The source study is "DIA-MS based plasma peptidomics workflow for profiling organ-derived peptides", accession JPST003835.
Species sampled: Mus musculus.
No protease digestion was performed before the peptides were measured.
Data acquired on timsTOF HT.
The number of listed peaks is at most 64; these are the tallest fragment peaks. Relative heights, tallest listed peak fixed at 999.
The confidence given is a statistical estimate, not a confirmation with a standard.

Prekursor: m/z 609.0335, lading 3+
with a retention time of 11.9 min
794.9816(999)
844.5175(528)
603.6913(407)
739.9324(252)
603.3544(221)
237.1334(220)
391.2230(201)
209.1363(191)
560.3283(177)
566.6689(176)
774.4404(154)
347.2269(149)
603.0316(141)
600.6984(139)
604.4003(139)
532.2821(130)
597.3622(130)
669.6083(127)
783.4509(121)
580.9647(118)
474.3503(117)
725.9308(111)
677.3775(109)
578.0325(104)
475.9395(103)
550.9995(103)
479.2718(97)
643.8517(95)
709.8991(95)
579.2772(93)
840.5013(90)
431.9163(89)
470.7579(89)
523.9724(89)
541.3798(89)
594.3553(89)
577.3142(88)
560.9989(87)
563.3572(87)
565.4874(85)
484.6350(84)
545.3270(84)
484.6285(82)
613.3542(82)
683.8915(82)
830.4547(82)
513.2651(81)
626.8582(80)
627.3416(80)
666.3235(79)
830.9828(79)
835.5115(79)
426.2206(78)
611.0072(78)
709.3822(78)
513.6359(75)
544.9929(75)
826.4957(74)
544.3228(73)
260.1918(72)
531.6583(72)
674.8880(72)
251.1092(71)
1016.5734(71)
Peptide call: HVMQRKSTGKVLLSLK (90%)
Elemental formula: C80H145N25O21S
Intensity explained: 46%
Order taken from the database: M3-G9, L15-K16
What each peak is: 209.1363 (a2), 237.1334 (b2), 260.1918 (y2), 347.2269 (y3), 513.2651 (b9(2+)), 577.3142 (b10(2+)), 603.0316 (p-18(3+)), 603.3544 (p-17(3+)), 603.6913 (p-17(3+) 13C), 626.8582 (b11(2+)), 674.8880 (b12-17(2+)), 739.9324 (b13(2+)), 774.4404 (b14-18(2+)), 783.4509 (b14(2+)), 794.9816 (y14(2+)), 830.9828 (b15-18(2+)), 835.5115 (y15-18(2+)), 844.5175 (y15(2+))